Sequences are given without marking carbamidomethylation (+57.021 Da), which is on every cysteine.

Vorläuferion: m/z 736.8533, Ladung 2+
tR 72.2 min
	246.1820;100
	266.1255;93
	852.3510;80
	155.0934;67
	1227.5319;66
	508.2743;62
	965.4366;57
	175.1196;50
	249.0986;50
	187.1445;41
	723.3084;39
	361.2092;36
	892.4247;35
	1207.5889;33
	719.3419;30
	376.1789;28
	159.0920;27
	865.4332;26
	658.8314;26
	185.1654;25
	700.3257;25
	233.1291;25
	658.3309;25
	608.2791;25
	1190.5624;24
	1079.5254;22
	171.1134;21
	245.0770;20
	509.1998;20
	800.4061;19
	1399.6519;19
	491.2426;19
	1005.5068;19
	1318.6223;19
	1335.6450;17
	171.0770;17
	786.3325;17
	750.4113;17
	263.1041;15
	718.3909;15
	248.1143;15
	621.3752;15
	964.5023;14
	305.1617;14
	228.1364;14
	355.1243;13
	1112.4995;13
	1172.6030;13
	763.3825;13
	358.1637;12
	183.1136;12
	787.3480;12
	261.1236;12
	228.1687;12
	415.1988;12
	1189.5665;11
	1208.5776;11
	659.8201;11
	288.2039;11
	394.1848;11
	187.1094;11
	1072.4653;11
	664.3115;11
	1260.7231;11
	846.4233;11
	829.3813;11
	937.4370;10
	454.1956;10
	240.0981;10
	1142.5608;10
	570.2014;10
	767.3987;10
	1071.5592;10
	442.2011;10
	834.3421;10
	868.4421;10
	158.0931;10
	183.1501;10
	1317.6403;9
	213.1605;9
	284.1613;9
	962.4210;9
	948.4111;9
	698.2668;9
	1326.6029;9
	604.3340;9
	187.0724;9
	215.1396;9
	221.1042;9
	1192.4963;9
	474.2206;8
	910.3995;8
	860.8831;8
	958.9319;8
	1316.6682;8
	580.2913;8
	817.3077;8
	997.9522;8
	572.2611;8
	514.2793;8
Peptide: HQQDVDELFDVK
Probability: 0.99
Mods: none | Chemical formula: C64H97N17O23 | Calculated monoisotopic mass: 1471.6943 Da | Backbone bonds with an ion: 11 of 11 | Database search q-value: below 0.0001 | Organism: Bombyx mori
Matched peaks: internal DE 245.0770; y2 246.1820; b2-18 248.1143; b2-17 249.0986; internal FD 263.1041; b2 266.1255; internal DEL 358.1637; y3 361.2092; b3 394.1848; b8-18^2 474.2206; y4 508.2743; y5-17 604.3340; b5 608.2791; y11-17^2 659.8201; b6 723.3084; y6 750.4113; b7-18 834.3421; b7 852.3510; y7 865.4332; a8 937.4370; b8-17 948.4111; y8 964.5023; b8 965.4366; y9 1079.5254; b9 1112.4995; y10-18 1189.5665; y10-17 1190.5624; y10 1207.5889; b10 1227.5319; y11-18 1317.6403; y11-17 1318.6223; b11 1326.6029; y11 1335.6450

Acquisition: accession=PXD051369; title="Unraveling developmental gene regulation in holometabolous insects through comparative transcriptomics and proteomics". Taxon: Bombyx mori. Experimental condition: material: whole animal; time: pupa, day 3 post-pupation; stage: pupa. Enzyme: trypsin. The peptide ions were fragmented by HCD; the mass spectrometer was Orbitrap Exploris 480.